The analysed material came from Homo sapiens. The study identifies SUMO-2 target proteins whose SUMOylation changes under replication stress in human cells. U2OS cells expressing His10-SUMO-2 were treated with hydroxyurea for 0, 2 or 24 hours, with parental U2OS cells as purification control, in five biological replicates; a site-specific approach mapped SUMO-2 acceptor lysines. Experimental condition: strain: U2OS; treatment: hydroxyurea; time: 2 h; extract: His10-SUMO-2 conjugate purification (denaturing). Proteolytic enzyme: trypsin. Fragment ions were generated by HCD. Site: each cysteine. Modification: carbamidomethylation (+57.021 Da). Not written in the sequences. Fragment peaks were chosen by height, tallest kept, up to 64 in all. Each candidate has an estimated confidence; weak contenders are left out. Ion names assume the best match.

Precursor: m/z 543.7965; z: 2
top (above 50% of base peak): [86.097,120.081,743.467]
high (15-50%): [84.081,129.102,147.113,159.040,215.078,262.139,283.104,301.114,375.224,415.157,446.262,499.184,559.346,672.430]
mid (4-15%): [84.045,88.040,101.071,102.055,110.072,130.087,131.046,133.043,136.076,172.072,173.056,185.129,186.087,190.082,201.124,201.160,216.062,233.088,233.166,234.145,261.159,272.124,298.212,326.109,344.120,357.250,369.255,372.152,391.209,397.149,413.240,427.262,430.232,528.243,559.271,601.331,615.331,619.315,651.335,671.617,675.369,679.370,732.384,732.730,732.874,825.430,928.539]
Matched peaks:
m/z 147.113: y1
m/z 262.139: y2
m/z 375.224: y3
m/z 446.262: y4
m/z 559.346: y5
m/z 672.430: y6
m/z 743.467: y7
m/z 928.539: y9
m/z 159.040: b1
m/z 216.062: b2
m/z 344.120: b3
m/z 415.157: b4
m/z 528.243: b5
m/z 129.102: y1-18
m/z 130.087: y1-17
m/z 427.262: y8-18(2+)
m/z 326.109: b3-18
m/z 397.149: b4-18
m/z 131.046: a1
m/z 185.129: internal AL
m/z 186.087: internal GQ
m/z 298.212: internal ALL
m/z 413.240: internal LALD
m/z 84.045: immonium Q-17
m/z 84.081: immonium K-17
m/z 86.097: immonium L/I
m/z 88.040: immonium D
m/z 101.071: immonium Q
Peptide: [+43.0058]-N[+0.9840]GQALLALDK, probability 99%
Calculated monoisotopic mass: 1085.5717 Da
Precursor mass error: +6.2 ppm
Matched intensity: 60%
Cleavages seen: 9 of 9
Protein match: Actin-binding LIM protein 1 (ABLIM1, O14639)
Protein's organism: Homo sapiens